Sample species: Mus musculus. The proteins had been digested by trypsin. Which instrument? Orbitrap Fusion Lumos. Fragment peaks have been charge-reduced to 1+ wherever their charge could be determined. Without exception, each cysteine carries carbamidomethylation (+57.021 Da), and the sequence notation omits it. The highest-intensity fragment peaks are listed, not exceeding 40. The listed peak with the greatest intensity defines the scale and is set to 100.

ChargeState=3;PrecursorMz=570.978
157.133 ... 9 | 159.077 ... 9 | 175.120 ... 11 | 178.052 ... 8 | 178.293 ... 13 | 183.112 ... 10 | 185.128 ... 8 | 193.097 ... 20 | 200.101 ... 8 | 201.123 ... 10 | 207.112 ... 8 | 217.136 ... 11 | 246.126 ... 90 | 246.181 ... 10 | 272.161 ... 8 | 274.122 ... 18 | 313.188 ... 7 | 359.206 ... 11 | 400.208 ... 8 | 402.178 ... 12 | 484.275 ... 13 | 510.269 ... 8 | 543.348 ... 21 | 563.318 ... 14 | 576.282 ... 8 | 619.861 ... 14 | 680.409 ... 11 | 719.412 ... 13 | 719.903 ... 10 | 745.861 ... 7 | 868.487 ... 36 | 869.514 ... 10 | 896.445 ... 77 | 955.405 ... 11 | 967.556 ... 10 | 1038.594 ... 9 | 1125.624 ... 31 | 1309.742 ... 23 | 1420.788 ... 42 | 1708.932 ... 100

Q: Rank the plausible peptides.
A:
* CLQALSAVSTHPSIVK	high

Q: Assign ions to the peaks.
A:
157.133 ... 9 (internal AL-CO) | 159.077 ... 9 (internal SA) | 175.120 ... 11 (none) | 178.052 ... 8 (none) | 178.293 ... 13 (none) | 183.112 ... 10 (internal LS-H2O) | 185.128 ... 8 (internal AL) | 193.097 ... 20 (none) | 200.101 ... 8 (internal QA) | 201.123 ... 10 (internal LS) | 207.112 ... 8 (none) | 217.136 ... 11 (none) | 246.126 ... 90 (a(2)) | 246.181 ... 10 (y(2)) | 272.161 ... 8 (internal ALS) | 274.122 ... 18 (b(2)) | 313.188 ... 7 (internal LQA) | 359.206 ... 11 (none) | 400.208 ... 8 (none) | 402.178 ... 12 (b(3)) | 484.275 ... 13 (y(9)++) | 510.269 ... 8 (none) | 543.348 ... 21 (y(5)) | 563.318 ... 14 (y(11)++) | 576.282 ... 8 (b(11)-NH3++) | 619.861 ... 14 (y(12)++) | 680.409 ... 11 (y(6)) | 719.412 ... 13 (y(14)++) | 719.903 ... 10 (none) | 745.861 ... 7 (none) | 868.487 ... 36 (y(8)) | 869.514 ... 10 (none) | 896.445 ... 77 (none) | 955.405 ... 11 (none) | 967.556 ... 10 (y(9)) | 1038.594 ... 9 (y(10)) | 1125.624 ... 31 (y(11)) | 1309.742 ... 23 (y(13)) | 1420.788 ... 42 (y(14)-NH3) | 1708.932 ... 100 (none)

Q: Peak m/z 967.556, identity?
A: Ion y(9) is the peak at m/z 967.556: the last 9 residues (VSTHPSIVK), charge 1+.

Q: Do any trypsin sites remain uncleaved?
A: No site was missed.

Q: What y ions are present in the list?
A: y2, y5, y6, y8, y9, y10, y11, y12, y13 and y14.